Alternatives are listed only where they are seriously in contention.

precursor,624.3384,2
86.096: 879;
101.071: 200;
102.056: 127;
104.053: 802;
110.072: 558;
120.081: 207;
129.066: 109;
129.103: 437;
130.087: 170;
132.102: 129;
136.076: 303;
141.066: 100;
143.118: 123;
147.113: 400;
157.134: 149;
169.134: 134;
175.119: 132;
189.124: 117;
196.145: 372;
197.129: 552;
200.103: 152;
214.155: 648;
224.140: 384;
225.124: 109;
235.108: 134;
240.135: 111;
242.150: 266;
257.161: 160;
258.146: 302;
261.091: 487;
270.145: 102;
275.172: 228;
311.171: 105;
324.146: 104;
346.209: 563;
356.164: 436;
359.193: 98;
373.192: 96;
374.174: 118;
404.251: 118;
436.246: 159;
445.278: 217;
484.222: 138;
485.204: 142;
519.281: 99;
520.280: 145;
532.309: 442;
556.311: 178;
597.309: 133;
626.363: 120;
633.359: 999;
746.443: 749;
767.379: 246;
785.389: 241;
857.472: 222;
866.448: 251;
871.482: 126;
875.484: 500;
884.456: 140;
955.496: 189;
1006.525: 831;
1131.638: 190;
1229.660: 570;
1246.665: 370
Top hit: QLMELTSVAQK
P(correct): 99%
Precursor mass error: +2.5 ppm | Explained intensity: 66% | Bonds covered: 9 of 10 | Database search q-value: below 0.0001 | Protein: Uncharacterized protein (FUT82_04485, A0A0B7GW31) | Location: 114-124 | Observed mass: 1246.662 Da | Order not fixed by the main ion series: Q1-L2
Annotation:
86.096: 879 imm(L/I);
101.071: 200 a1;
102.056: 127 imm(E);
104.053: 802 imm(M);
110.072: 558 n/a;
120.081: 207 n/a;
129.066: 109 n/a;
129.103: 437 y1-H2O;
130.087: 170 y1-NH3;
132.102: 129 n/a;
136.076: 303 n/a;
141.066: 100 n/a;
143.118: 123 n/a;
147.113: 400 y1;
157.134: 149 n/a;
169.134: 134 n/a;
175.119: 132 n/a;
189.124: 117 n/a;
196.145: 372 n/a;
197.129: 552 n/a;
200.103: 152 int AQ;
214.155: 648 a2;
224.140: 384 b2-H2O;
225.124: 109 b2-NH3;
235.108: 134 n/a;
240.135: 111 n/a;
242.150: 266 b2;
257.161: 160 y2-H2O;
258.146: 302 y2-NH3;
261.091: 487 int ME;
270.145: 102 n/a;
275.172: 228 y2;
311.171: 105 n/a;
324.146: 104 n/a;
346.209: 563 y3;
356.164: 436 b3-NH3;
359.193: 98 int TSVA;
373.192: 96 b3;
374.174: 118 int LME;
404.251: 118 n/a;
436.246: 159 n/a;
445.278: 217 y4;
484.222: 138 b4-H2O;
485.204: 142 b4-NH3;
519.281: 99 n/a;
520.280: 145 n/a;
532.309: 442 y5;
556.311: 178 n/a;
597.309: 133 b5-H2O;
626.363: 120 n/a;
633.359: 999 y6;
746.443: 749 y7;
767.379: 246 n/a;
785.389: 241 b7-H2O;
857.472: 222 y8-H2O;
866.448: 251 n/a;
871.482: 126 n/a;
875.484: 500 y8;
884.456: 140 b8-H2O;
955.496: 189 b9-H2O;
1006.525: 831 y9;
1131.638: 190 n/a;
1229.660: 570 n/a;
1246.665: 370 n/a

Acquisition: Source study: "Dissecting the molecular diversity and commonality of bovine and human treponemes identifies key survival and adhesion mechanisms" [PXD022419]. Conditions of this sample: organism: Treponema phagedenis; material: cell pellet. The digestion used trypsin. The instrument in this experiment was Q Exactive.